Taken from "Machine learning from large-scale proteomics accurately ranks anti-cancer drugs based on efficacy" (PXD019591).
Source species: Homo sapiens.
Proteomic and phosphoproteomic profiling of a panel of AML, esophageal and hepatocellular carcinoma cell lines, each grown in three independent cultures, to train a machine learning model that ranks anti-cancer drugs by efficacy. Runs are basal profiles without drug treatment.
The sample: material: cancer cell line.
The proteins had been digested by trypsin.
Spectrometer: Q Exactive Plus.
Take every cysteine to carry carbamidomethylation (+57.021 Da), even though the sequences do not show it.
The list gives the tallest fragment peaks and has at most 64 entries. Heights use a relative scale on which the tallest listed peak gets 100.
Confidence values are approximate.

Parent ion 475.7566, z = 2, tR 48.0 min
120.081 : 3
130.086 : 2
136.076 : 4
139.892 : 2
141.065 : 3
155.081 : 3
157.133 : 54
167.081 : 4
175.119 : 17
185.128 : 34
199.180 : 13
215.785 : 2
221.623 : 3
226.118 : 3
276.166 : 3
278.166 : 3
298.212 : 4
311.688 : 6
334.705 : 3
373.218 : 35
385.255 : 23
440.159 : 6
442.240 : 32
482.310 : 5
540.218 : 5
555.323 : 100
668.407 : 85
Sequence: ALILS[+79.9663]PTR
Confidence: 95%
Alternative assignments: ALIIS[+79.9663]PTR [5%]
The I/L forms fit the peaks equally well.
Calculated mass: 949.4998 Da
Mass error: -1.2 ppm
Intensity explained: 83%
Neutral mass: 949.499 Da
Residues whose order the peaks leave open: A1-L2
Interpreted peaks for the leading candidate: 157.133 (a2); 175.119 (y1); 185.128 (b2); 221.623 (y4-H3PO4++); 276.166 (y2); 278.166 (y5-H3PO4++); 298.212 (b3); 334.705 (y6-H3PO4++); 373.218 (y3); 442.240 (y4-H3PO4); 540.218 (y4); 555.323 (y5-H3PO4); 668.407 (y6-H3PO4)